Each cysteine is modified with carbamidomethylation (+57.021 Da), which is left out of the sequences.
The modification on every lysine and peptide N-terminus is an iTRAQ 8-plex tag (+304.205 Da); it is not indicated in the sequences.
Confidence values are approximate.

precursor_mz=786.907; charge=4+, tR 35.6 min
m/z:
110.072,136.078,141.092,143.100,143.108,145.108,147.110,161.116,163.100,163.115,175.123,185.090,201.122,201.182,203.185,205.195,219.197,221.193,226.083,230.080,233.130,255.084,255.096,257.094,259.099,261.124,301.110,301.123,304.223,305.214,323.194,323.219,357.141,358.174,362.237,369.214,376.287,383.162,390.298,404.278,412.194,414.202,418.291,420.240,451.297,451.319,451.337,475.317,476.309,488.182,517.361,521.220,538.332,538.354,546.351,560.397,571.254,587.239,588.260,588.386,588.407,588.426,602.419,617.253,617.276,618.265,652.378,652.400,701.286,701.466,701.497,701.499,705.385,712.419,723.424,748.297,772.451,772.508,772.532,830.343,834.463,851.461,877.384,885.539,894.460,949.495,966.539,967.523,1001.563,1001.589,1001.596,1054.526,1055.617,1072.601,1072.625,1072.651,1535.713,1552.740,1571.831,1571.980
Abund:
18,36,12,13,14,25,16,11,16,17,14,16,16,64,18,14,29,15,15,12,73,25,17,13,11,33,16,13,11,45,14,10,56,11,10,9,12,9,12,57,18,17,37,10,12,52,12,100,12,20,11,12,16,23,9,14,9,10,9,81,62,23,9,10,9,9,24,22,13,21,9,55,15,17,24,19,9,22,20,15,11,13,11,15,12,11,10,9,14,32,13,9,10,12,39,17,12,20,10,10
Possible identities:
#1 VAILANDAPYPYPSGDMVNEANSK (0.99)
Share of listed intensity explained: 35%
Cleavages seen: 12 of 23
Measured neutral mass: 3143.599 Da
Stretches of unproven order: N6-D7, P9-Y12, P13-E20
Matched peaks: [(451.319, "y1+"), (538.354, "y2+"), (652.400, "y3+"), (723.424, "y4+"), (1552.740, "y12+"), (404.278, "b1+"), (475.317, "b2+"), (588.407, "b3+"), (701.497, "b4+"), (772.532, "b5+"), (1001.596, "b7+"), (1072.625, "b8+"), (834.463, "y5-H2O+"), (949.495, "y6-NH3+"), (1535.713, "y12-NH3+"), (1055.617, "b8-NH3+"), (376.287, "a1+"), (560.397, "a3+"), (357.141, "internal PSGD"), (358.174, "internal PYP"), (414.202, "internal LAND"), (488.182, "internal PSGDM"), (617.253, "internal PYPSGD"), (136.078, "immonium Y"), (305.214, "tag ion")]

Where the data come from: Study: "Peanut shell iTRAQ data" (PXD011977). The biological source of the sample is Arachis hypogaea. Sample details: run type: fraction series; material: shell; extract: high-pH reversed-phase peptide fraction; itraq channels: mixed treatment conditions. The proteins underwent trypsin digestion. What were the spectra measured on? TripleTOF 5600.